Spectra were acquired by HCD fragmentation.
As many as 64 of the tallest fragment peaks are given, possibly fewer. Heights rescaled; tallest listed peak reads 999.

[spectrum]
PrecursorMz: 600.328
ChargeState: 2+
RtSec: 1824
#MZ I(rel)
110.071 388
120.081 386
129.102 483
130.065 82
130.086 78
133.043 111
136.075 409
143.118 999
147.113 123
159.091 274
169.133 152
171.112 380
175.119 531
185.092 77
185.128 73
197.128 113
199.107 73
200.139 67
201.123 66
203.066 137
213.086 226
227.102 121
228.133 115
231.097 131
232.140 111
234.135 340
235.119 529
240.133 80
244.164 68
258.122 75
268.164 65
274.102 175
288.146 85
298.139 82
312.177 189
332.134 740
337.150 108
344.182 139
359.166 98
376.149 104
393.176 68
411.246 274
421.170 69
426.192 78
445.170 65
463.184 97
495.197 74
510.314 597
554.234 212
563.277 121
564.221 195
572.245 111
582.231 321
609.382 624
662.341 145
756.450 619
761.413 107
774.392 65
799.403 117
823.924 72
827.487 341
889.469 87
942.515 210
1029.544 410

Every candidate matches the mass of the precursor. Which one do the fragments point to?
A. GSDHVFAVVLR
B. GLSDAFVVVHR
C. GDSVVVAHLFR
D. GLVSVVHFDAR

B, i.e. GLSDAFVVVHR.

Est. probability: 0.99
Fragment annotation: 110.071 (immonium H), 120.081 (immonium F), 143.118 (a2), 171.112 (b2), 175.119 (y1), 201.123 (internal LS), 203.066 (internal SD), 240.133 (b3-H2O), 274.102 (internal SDA), 312.177 (y2), 411.246 (y3), 421.170 (internal SDAF), 510.314 (y4), 609.382 (y5), 756.450 (y6), 827.487 (y7), 942.515 (y8), 1029.544 (y9)